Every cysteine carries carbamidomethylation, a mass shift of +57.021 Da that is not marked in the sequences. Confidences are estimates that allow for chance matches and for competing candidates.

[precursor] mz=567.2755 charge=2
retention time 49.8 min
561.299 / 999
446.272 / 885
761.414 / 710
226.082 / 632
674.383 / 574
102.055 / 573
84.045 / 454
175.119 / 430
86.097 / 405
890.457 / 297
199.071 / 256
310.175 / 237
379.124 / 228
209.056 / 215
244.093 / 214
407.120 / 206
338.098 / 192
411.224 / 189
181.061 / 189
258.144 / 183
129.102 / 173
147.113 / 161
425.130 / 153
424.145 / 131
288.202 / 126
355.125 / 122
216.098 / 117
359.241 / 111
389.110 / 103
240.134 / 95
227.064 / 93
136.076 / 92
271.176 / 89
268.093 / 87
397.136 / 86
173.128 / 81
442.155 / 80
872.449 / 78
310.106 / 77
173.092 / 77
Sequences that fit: {"ENESLDSALR": "99%"}
Molecular formula: C45H76N14O20; Monoisotopic mass: 1132.5360 Da; Share of listed intensity explained: 69%; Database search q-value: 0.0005; Neutral mass: 1132.536 Da
Interpreted peaks: E-H2O immonium = 84.045, L/I immonium = 86.097, a1 = 102.055, y1 = 175.119, a2 = 216.098, b2-H2O = 226.082, b2-NH3 = 227.064, b2 = 244.093, y2-NH3 = 271.176, y2 = 288.202, b3-H2O = 355.125, y3 = 359.241, b4-H2O = 442.155, y4 = 446.272, y5 = 561.299, y6 = 674.383, y7 = 761.414, y8-H2O = 872.449, y8 = 890.457

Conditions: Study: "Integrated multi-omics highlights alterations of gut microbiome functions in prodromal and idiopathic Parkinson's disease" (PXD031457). Sample conditions: organism: human gut metagenome; material: feces; clinical group: idiopathic REM sleep behaviour disorder. Digest: trypsin. MS/MS acquired on Q Exactive HF.